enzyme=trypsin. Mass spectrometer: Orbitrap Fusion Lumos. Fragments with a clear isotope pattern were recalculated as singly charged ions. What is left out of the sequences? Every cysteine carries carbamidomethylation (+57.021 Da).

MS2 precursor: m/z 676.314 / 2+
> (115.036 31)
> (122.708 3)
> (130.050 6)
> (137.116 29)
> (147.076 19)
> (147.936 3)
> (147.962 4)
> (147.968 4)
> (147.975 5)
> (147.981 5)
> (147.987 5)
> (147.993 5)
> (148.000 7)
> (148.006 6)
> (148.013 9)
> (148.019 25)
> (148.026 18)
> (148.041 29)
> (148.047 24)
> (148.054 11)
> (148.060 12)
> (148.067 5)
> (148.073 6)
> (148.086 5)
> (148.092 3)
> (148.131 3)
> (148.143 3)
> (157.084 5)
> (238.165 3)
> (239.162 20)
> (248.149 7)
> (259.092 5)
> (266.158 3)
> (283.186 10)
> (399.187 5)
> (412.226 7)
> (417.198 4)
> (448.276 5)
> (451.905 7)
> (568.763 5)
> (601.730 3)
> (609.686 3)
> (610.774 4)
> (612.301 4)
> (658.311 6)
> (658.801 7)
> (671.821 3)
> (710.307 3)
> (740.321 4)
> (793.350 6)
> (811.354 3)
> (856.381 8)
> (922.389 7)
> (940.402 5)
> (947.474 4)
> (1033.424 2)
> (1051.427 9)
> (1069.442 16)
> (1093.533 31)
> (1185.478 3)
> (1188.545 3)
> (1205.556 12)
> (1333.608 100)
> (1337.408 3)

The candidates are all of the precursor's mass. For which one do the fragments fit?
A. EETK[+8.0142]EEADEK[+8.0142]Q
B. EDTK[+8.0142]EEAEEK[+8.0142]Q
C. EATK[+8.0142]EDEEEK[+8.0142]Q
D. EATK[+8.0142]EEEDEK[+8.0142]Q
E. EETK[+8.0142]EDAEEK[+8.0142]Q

The peptide is EETK[+8.0142]EDAEEK[+8.0142]Q (E). b and y ions matched to peaks: 9 for A, 9 for B, 7 for C, 6 for D and 12 for E.

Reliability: 99%
What each peak is:
| m/z | ion |
|---|---|
| 1093.533 | y9 |
| 147.076 | y1 |
| 1069.442 | b9 |
| 1205.556 | b10 |
| 283.186 | y2 |
| 1051.427 | b9-H2O |
| 856.381 | y7 |
| 412.226 | y3 |
| 922.389 | b8-H2O |
| 130.050 | y1-NH3 |
| 793.350 | b7-H2O |
| 259.092 | b2 |
| 940.402 | b8 |
| 612.301 | y5 |
| 740.321 | b6 |
| 1188.545 | b10-NH3 |
| 811.354 | b7 |
| 266.158 | y2-NH3 |
| 710.307 | y6-NH3 |